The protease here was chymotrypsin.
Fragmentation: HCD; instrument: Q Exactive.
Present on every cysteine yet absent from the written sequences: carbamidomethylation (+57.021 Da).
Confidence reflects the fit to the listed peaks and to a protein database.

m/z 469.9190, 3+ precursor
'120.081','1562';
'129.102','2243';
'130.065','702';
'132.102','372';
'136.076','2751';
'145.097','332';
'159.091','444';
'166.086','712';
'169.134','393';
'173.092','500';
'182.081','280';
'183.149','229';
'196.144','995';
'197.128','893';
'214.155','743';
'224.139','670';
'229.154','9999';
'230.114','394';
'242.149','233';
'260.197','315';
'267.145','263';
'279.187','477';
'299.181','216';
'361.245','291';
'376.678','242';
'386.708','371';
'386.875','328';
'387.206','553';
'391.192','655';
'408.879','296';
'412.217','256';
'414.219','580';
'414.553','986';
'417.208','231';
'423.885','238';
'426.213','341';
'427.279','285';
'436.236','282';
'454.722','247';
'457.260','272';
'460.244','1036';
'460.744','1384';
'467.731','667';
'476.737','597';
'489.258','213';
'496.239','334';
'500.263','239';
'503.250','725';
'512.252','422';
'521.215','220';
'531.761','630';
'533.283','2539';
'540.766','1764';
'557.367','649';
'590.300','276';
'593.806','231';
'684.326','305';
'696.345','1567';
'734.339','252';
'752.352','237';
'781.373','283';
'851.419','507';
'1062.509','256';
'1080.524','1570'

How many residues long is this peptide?
The peptide has 15 residues.

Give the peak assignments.
132.102 → y1
229.154 → y2
230.114 → TAG internal
376.678 → b8++
417.208 → b9-H2O++
426.213 → b9++
467.731 → b10-H2O++
476.737 → b10++
503.250 → b11-H2O++
512.252 → b11++
531.761 → b12-H2O++
540.766 → b12++
590.300 → b13++
734.339 → b8-H2O
752.352 → b8
851.419 → b9
1062.509 → b12-H2O
1080.524 → b12

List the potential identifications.
KMHGGGPSVTAGVPL - almost certain, 99%